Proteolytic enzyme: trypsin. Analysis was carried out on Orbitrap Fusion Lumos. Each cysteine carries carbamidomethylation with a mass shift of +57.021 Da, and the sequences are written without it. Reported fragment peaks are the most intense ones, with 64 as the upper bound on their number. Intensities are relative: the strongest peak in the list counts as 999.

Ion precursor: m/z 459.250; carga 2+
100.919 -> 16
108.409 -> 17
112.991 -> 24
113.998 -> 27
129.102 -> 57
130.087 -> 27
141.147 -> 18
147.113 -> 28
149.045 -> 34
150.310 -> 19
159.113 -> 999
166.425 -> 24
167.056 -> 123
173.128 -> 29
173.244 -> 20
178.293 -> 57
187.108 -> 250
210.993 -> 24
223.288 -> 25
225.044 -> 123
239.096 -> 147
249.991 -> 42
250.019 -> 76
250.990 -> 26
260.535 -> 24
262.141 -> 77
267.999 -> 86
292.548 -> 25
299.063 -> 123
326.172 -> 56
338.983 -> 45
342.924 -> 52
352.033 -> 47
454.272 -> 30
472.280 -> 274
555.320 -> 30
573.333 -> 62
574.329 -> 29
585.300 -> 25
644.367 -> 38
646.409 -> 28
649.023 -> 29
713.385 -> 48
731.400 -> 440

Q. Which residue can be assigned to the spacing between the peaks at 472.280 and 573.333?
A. The gap amounts to 101.053; the matching residue is threonine (T) at residue mass 101.048.

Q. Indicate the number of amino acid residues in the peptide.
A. Residues: 9.

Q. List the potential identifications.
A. SVSATPLDK
Estimated probability: 0.99

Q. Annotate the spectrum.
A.
  159.113 a2
  731.400 y7
  472.280 y4
  187.108 b2
  262.141 y2
  573.333 y5
  129.102 y1-H2O
  326.172 internal-PLD
  713.385 y7-H2O
  644.367 y6
  555.320 y5-H2O
  454.272 y4-H2O
  147.113 y1
  130.087 y1-NH3

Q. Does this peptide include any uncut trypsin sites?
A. No, none.

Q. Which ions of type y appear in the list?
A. y1, y2, y4, y5, y6 and y7.